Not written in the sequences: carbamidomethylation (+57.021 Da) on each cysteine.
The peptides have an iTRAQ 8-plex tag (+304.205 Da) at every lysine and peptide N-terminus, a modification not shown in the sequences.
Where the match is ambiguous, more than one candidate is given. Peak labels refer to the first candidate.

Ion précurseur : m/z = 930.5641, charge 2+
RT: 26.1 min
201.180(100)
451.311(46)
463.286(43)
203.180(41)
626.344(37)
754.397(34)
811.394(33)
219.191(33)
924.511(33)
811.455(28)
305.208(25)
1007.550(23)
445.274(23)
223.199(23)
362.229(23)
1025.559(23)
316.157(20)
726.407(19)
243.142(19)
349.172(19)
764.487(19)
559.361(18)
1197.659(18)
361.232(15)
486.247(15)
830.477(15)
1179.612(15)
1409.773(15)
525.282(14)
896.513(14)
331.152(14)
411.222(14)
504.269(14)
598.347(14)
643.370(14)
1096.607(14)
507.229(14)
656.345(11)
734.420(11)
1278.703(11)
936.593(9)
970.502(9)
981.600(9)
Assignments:
| m/z | ion |
|---|---|
| 451.311 | y1 |
| 936.593 | y6 |
| 362.229 | b1 |
| 463.286 | b2 |
| 626.344 | b3 |
| 754.397 | b4 |
| 924.511 | b6 |
| 1025.559 | b7 |
| 1096.607 | b8 |
| 1197.659 | b9 |
| 1409.773 | b11 |
| 445.274 | b2-H2O |
| 1007.550 | b7-H2O |
| 1179.612 | b9-H2O |
| 1278.703 | b10-H2O |
| 598.347 | a3 |
| 726.407 | a4 |
| 896.513 | a6 |
Top hit: GTYQGLTATVLK [99%]
Chemical formula: C70[13C]14H142N20[15N]2O24
Calculated monoisotopic mass: 1859.0978 Da
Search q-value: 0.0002
Neutral mass: 1859.114 Da

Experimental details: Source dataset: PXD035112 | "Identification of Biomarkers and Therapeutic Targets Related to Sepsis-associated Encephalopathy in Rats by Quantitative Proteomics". The sample was obtained from Rattus norvegicus. Recorded for this sample: strain: Sprague-Dawley; material: whole brain tissue; time: 24 h after surgery; mixed groups: cecal ligation and puncture sepsis and sham surgery. Protease for the digest: trypsin. The mass spectrometer was TripleTOF 5600.